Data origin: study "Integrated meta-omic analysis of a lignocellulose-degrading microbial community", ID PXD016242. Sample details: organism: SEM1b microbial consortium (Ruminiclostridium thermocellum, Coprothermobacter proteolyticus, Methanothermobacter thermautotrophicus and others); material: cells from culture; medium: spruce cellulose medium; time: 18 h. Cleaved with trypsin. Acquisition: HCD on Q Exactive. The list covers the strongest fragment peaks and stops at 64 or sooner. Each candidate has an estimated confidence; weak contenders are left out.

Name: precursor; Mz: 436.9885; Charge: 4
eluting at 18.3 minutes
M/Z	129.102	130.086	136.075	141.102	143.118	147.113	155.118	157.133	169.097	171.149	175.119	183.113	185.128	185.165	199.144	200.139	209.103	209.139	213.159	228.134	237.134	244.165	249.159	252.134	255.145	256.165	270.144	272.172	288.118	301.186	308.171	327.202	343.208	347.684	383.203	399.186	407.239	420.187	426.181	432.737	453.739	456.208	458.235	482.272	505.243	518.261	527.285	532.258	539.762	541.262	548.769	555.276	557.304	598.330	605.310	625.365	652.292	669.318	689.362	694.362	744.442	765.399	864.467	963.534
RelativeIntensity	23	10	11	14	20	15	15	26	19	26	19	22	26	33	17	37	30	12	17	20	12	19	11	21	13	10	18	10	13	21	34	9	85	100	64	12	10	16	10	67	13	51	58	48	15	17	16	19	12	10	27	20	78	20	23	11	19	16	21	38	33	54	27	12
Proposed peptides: {"PATEGVNIVVAHVDAPR": "very strong"}
Molecular formula: C76H125N23O24
Monoisotopic mass: 1743.9268 Da
Mass error: -1.1 ppm
Bond coverage: 15 of 16
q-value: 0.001
Species: Coprothermobacter proteolyticus
Peak annotations:
  141.10 a2
  169.10 b2
  171.15 int(VV-28)
  175.12 y1
  185.17 int(IV-28)
  199.14 int(VV)
  200.14 int(NI-28)
  209.10 int(AH)
  209.14 int(HV-28)
  213.16 int(IV)
  228.13 int(NI)
  237.13 int(HV)
  252.13 b3-18
  255.15 y2-17
  270.14 b3
  272.17 y2
  288.12 int(TEG)
  308.17 int(VAH)
  327.20 int(VNI)
  343.21 y3
  347.68 y6^2
  383.20 y7^2
  399.19 b4
  407.24 int(VVAH)
  432.74 y8^2
  456.21 b5
  458.24 y4
  482.27 y9^2
  527.29 a6
  555.28 b6
  557.30 y5
  652.29 b7-17
  669.32 b7
  694.36 y6
  765.40 y7
  864.47 y8
  963.53 y9